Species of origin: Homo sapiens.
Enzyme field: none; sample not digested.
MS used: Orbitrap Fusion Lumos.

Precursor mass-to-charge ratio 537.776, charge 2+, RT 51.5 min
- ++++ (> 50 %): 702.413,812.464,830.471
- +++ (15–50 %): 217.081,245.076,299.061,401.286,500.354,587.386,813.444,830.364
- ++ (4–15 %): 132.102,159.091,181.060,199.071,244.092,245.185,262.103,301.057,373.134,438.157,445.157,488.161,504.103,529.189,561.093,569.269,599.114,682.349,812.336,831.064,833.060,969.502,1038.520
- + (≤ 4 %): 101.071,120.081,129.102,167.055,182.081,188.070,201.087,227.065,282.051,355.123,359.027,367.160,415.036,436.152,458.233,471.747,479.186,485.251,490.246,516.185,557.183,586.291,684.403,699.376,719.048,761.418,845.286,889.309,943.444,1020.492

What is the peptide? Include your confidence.
DEQDSVRLL
Confidence: almost certain

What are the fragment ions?
101.071: Imm-Q, 132.102: y1, 217.081: a2, 227.065: b2-H2O, 244.092: internal QD, 245.076: b2, 245.185: y2, 355.123: b3-H2O, 373.134: b3, 401.286: y3, 458.233: internal DSVR, 471.747: y8-NH3^2, 488.161: b4, 500.354: y4, 557.183: b5-H2O, 587.386: y5, 684.403: y6-H2O, 702.413: y6, 812.464: y7-H2O, 813.444: y7-NH3, 830.364: b7, 830.471: y7, 943.444: b8

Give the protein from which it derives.
Serine/threonine-protein phosphatase 2A 65 kDa regulatory subunit A alpha isoform (PPP2R1A, P30153), residues 215 to 223 (shared; other genes: 1).

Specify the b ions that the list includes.
b2, b3, b4, b7 and b8.

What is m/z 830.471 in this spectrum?
m/z 830.471 represents y7, namely the last 7 residues (QDSVRLL), charge 1+.